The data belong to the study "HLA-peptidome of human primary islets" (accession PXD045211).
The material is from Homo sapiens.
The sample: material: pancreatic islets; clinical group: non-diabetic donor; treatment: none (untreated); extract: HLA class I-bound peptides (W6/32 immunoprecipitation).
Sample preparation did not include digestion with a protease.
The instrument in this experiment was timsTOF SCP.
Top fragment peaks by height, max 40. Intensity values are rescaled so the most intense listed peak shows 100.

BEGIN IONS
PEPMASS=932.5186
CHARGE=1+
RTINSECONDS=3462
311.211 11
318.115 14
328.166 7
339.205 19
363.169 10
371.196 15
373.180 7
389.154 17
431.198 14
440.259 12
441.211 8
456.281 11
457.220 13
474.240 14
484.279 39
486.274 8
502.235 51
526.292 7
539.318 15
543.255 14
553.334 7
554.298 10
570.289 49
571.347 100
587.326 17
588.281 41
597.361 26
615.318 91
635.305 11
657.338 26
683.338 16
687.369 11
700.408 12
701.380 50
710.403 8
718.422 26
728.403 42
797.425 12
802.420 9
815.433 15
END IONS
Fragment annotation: 635.305 y_6, 484.279 b_5, 615.318 b_6, 728.403 b_7, 815.433 b_8, 797.425 b_8-H2O, 456.281 a_5, 587.326 a_6, 700.408 a_7, 318.115 int(GEM), 371.196 int(LAGE), 389.154 int(AGEM), 431.198 int(GEML)
Candidates, best first:
#1 ILAGEMLSV (prob. 99%)
Modified residues: none
Formula: C41H73N9O13S
Calculated monoisotopic mass: 931.5049 Da
Mass error: +6.9 ppm
Share of listed intensity explained: 35%
Bond coverage: 5 of 8
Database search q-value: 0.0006
Protein's organism: Homo sapiens
Likely also present: SQFPGAITL (1+), giving 363.169 b_3, 571.347 y_6, 588.281 b_6, 718.422 y_7, 802.420 b_8